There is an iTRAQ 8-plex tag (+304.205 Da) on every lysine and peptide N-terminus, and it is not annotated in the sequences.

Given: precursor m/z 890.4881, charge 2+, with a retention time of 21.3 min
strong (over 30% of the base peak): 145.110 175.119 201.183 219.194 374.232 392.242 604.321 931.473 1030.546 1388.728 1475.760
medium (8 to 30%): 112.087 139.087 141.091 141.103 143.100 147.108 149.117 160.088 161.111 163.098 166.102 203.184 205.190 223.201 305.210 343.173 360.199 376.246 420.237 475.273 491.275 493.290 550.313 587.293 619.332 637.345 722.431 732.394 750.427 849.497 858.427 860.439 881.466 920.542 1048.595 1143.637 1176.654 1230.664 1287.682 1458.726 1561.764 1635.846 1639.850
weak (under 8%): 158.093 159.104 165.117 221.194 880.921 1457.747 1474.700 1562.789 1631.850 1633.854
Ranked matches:
  STGSIVAQQPFGGAR (0.99)
Mods: only the fixed ones | Molecular formula: C70[13C]7H126N23[15N]O24 | Monoisotopic mass: 1778.9582 Da | Precursor error: +1.9 ppm | Backbone bonds with an ion: 11 of 14 | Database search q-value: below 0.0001 | Order taken from the database: P10-F11, G12-A14
Matched peaks: b_1 392.242 | y_1 175.119 | y_6 604.321 | y_9 931.473 | y_14 1388.728 | y_10 1030.546 | b_4 637.345 | y_13 1287.682 | b_6 849.497 | b_5 750.427 | y_8 860.439 | y_6-17 587.293 | b_7 920.542 | b_8 1048.595 | b_4-18 619.332 | y_11 1143.637 | y_12 1230.664 | b_9 1176.654 | y_4 360.199 | b_2 493.290 | imm. R-17 112.087 | b_3 550.313 | y_4-17 343.173 | a_5 722.431 | y_1-17 158.093

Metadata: Biological source: Acanthochromis polyacanthus. Sample conditions: material: whole brain; time: juvenile, 5 weeks old; extract: protein, tryptic peptides, SCX fractionated; mixed channels: control and elevated CO2 (short-term, long-term, inter-generational) for sensitive and tolerant parental phenotypes. Protease for the digest: trypsin. For these measurements the instrument was Q Exactive HF.